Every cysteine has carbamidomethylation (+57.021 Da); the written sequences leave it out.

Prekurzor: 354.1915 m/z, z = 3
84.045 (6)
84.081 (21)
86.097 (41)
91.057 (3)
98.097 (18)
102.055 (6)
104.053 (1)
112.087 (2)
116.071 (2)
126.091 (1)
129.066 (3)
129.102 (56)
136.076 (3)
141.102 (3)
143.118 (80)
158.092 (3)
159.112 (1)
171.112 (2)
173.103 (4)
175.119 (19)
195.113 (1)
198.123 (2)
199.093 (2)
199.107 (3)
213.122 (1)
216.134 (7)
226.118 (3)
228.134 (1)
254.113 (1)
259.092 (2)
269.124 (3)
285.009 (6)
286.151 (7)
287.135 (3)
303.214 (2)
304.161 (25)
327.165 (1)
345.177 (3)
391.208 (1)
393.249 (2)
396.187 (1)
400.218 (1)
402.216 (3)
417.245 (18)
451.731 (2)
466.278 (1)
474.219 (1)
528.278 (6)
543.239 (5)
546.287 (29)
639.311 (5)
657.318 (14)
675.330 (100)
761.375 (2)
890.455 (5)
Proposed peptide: AVKSEELER (50%); else AVKSELEER (20%); else AVSKELEER (5%)
The peaks leave doubt about the order of one residue pair.
Annotation for the first candidate:
84.045 (6) imm(E-H2O)
84.081 (21) imm(K-NH3)
86.097 (41) imm(L/I)
91.057 (3) unassigned
98.097 (18) unassigned
102.055 (6) imm(E)
104.053 (1) unassigned
112.087 (2) imm(R-NH3)
116.071 (2) unassigned
126.091 (1) unassigned
129.066 (3) unassigned
129.102 (56) unassigned
136.076 (3) unassigned
141.102 (3) b3-H2O^2+
143.118 (80) a2
158.092 (3) y1-NH3
159.112 (1) unassigned
171.112 (2) b2
173.103 (4) unassigned
175.119 (19) y1
195.113 (1) unassigned
198.123 (2) int KS-H2O
199.093 (2) unassigned
199.107 (3) unassigned
213.122 (1) unassigned
216.134 (7) int KS
226.118 (3) unassigned
228.134 (1) unassigned
254.113 (1) unassigned
259.092 (2) int EE
269.124 (3) unassigned
285.009 (6) unassigned
286.151 (7) y2-H2O
287.135 (3) y2-NH3
303.214 (2) unassigned
304.161 (25) y2
327.165 (1) int KSE-H2O
345.177 (3) int KSE
391.208 (1) unassigned
393.249 (2) unassigned
396.187 (1) unassigned
400.218 (1) y3-NH3
402.216 (3) unassigned
417.245 (18) y3
451.731 (2) unassigned
466.278 (1) unassigned
474.219 (1) int KSEE
528.278 (6) y4-H2O
543.239 (5) unassigned
546.287 (29) y4
639.311 (5) unassigned
657.318 (14) y5-H2O
675.330 (100) y5
761.375 (2) unassigned
890.455 (5) y7

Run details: The biological source of the sample is Schistosoma mansoni. Experimental condition: material: esophageal fragment of adult worm; time: adult, 45 days after mouse infection. The protein sample was treated with trypsin for digestion. Mass spectrometer used: Q Exactive HF.